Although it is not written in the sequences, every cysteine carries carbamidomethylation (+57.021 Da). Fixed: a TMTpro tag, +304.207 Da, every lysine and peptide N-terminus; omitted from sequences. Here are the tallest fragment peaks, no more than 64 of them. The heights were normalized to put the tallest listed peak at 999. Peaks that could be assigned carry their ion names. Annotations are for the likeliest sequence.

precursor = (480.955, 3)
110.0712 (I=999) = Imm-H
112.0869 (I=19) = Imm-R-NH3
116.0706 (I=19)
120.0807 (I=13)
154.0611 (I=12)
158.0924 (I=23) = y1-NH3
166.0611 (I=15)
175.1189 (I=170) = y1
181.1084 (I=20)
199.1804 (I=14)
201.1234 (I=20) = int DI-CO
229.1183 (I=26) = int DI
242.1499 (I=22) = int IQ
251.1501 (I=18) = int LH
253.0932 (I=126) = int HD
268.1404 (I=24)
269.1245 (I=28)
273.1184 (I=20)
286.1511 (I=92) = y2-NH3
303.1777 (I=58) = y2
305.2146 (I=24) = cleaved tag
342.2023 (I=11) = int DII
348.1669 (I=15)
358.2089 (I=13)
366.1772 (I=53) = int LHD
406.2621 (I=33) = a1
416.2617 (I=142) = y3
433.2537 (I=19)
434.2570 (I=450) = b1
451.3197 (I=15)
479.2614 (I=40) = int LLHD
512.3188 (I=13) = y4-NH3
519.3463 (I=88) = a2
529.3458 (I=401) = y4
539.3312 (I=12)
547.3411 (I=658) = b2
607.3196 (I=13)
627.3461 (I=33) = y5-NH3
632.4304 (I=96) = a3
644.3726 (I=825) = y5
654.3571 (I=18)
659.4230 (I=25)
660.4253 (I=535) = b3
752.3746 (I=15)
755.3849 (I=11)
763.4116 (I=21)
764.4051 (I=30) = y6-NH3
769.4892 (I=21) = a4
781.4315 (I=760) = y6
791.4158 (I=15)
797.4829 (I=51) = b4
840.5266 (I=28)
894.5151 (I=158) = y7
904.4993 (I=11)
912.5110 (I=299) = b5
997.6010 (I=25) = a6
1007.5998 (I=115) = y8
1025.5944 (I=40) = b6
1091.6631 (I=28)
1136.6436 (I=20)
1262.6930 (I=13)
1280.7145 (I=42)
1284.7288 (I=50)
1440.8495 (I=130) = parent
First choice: ELLHDIIQR (secure)
Mods: only the fixed ones
Explained intensity: 92%
Source protein: Tumor necrosis factor alpha-induced protein 8 (Tnfaip8, D4A9G3)
Protein positions: 151-159
Protein's organism: Rattus norvegicus
Measured neutral mass: 1439.843 Da
Order not shown by the fragments: none

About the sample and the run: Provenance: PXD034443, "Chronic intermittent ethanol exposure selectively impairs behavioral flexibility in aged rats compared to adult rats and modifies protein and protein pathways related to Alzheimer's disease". The sample analysed here came from Rattus norvegicus. Conditions of this sample: material: hippocampus; time: aged (70 weeks old at start); tmt mix: ethanol gavage and water gavage rats; fraction: 3. The proteins were cleaved with trypsin. The spectra were recorded on Q Exactive HF.